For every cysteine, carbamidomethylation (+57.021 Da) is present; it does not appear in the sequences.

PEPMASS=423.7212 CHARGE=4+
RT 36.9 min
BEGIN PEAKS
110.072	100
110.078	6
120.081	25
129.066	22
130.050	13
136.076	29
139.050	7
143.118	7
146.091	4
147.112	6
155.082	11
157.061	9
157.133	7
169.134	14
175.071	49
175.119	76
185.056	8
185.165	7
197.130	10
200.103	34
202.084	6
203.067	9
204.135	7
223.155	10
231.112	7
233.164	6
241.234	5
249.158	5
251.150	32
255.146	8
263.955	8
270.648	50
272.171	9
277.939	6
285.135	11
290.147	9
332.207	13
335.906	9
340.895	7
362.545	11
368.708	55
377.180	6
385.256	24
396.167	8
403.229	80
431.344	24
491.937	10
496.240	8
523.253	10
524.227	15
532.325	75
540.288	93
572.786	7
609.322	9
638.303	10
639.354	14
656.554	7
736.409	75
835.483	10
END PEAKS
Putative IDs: {"DSQQFHLVPVHLDR via the M+1 peak": 0.90}
Chemical formula: C75H115N23O22 | From protein: Ribonuclease 7 (RNASE7, Q9H1E1) | Precursor neutral mass: 1690.856 Da (M+1 peak)
Fragment ions: [(175.119, "y1+"), (290.147, "y2+"), (403.229, "y3+"), (540.288, "y4+"), (270.648, "y4++"), (639.354, "y5+"), (736.409, "y6+"), (368.708, "y6++"), (835.483, "y7+"), (362.545, "y9+++"), (203.067, "b2+"), (185.056, "b2-H2O+"), (175.071, "a2+"), (169.134, "internal-VP-CO"), (197.130, "internal-VP"), (223.155, "internal-HL-CO"), (251.150, "internal-HL"), (285.135, "internal-FH"), (110.072, "imm. H"), (120.081, "imm. F")]

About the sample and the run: The sample originates from Homo sapiens. The proteins underwent trypsin digestion. Peptides were fragmented with HCD.